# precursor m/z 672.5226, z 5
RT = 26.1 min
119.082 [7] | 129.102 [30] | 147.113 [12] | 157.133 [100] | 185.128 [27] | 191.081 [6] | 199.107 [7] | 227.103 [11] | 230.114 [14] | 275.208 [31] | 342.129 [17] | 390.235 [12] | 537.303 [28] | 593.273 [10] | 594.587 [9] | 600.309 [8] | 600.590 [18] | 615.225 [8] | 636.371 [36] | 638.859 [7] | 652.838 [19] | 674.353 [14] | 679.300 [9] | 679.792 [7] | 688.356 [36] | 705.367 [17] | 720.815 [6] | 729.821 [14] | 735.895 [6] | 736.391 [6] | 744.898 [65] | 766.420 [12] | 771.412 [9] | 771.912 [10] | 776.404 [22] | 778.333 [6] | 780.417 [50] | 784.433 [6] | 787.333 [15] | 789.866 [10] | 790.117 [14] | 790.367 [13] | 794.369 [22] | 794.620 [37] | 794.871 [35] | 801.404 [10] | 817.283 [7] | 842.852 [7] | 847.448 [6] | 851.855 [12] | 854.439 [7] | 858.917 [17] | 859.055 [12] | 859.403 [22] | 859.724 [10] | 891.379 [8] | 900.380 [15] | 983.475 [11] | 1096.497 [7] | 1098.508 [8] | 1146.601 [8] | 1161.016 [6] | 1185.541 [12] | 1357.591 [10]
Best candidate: AITQGNKAPARPAPDAPEDTGDSDEW[Dioxidation]VFDKK, high, 90%
Explained intensity: 65%
Protein's organism: Homo sapiens
Stretches of unproven order: A1-I2, T3-A8, P9-A13, P14-D15, G21-D22
Peak identities: y1-H2O 129.102; y1 147.113; a2 157.133; b2 185.128; internal PE-CO 199.107; internal PE 227.103; internal TQ 230.114; y2 275.208; internal PED 342.129; y3 390.235; y4 537.303; y9^2 593.273; y15^3 600.590; internal PEDTGD 615.225; y5 636.371; b13^2 638.859; y11^2 679.300; y12-H2O^2 720.815; y12^2 729.821; b15-H2O^2 735.895; b15-NH3^2 736.391; b15^2 744.898; b8-H2O 766.420; b16-H2O^2 771.412; b16-H2O^2 M+1 771.912; y13-H2O^2 778.333; b16^2 780.417; b8 784.433; y13^2 787.333; y14-H2O^2 842.852; y14^2 851.855; y6 854.439; y23^3 859.055; y15-H2O^2 891.379; y15^2 900.380; y7 983.475; y8 1098.508; y9 1185.541; y11 1357.591

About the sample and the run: The biological material was derived from Homo sapiens. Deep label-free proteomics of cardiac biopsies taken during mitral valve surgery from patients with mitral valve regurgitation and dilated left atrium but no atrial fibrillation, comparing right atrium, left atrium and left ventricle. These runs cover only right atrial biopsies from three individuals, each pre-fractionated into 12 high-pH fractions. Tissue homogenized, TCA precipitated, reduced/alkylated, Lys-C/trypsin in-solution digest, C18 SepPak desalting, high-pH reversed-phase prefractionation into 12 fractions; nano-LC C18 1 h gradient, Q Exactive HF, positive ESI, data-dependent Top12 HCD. Experimental condition: material: right atrium biopsy; clinical group: mitral valve regurgitation; fraction: 6. Protease for the digest: trypsin. The fragments were produced by HCD.